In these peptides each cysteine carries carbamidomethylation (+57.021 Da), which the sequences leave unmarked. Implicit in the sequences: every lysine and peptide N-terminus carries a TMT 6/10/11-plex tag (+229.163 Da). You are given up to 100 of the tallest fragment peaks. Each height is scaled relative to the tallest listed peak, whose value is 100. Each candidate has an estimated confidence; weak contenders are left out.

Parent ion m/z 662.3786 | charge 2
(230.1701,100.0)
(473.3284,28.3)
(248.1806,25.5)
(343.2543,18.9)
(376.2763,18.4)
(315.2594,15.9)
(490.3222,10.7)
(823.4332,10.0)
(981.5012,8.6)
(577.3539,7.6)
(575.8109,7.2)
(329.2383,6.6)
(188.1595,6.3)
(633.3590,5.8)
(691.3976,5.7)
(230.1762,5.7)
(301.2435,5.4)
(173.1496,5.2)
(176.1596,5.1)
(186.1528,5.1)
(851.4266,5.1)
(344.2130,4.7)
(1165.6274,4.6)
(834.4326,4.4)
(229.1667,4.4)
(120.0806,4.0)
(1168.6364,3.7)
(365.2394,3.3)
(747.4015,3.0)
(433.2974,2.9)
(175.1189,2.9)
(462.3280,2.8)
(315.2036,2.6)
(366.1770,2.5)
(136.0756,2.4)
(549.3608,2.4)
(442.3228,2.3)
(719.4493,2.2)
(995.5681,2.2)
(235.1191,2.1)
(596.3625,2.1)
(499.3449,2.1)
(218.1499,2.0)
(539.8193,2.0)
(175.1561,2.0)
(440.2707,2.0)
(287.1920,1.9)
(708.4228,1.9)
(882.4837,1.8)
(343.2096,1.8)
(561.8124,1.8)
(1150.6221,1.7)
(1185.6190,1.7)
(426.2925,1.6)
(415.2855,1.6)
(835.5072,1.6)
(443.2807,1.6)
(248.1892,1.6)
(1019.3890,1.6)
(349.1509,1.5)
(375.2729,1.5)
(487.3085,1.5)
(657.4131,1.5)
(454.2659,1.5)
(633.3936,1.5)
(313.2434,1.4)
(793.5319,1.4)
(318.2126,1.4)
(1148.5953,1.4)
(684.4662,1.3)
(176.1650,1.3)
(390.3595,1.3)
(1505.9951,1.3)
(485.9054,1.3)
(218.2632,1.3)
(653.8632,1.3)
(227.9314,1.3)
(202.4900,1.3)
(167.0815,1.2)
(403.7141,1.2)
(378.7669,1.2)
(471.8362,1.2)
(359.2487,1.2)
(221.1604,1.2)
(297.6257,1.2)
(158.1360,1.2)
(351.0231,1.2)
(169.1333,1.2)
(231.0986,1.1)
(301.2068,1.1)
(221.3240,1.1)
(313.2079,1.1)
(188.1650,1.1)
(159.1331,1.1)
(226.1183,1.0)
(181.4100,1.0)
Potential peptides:
1) IFSNCPK, probability 99%
Mods: only the fixed ones; Molecular formula: C54[13C]8H100N12[15N]2O15S; Monoisotopic mass: 1322.7422 Da; Matched intensity: 57%; Bond coverage: 6 of 6; Source protein: Serine/threonine-protein kinase A-Raf (Araf, P14056); Observed mass: 1322.743 Da; Residues whose order the peaks leave open: none
Marked peaks: 376.2763: y1, 473.3284: y2, 633.3590: y3, 747.4015: y4, 834.4326: y5, 981.5012: y6, 343.2543: b1, 490.3222: b2, 577.3539: b3, 691.3976: b4, 851.4266: b5, 359.2487: y1-NH3, 315.2594: a1, 462.3280: a2, 549.3608: a3, 823.4332: a5, 653.8632: prec-NH3^2, 349.1509: internal-FSN, 120.0806: imm(F), 230.1701: tag ion

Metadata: The biological source of the sample is Rattus norvegicus. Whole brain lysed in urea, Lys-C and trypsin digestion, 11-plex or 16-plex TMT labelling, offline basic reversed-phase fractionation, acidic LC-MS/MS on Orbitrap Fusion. Sample conditions: material: whole brain. The proteins had been digested by trypsin. Instrument = Orbitrap Fusion; fragmentation = HCD.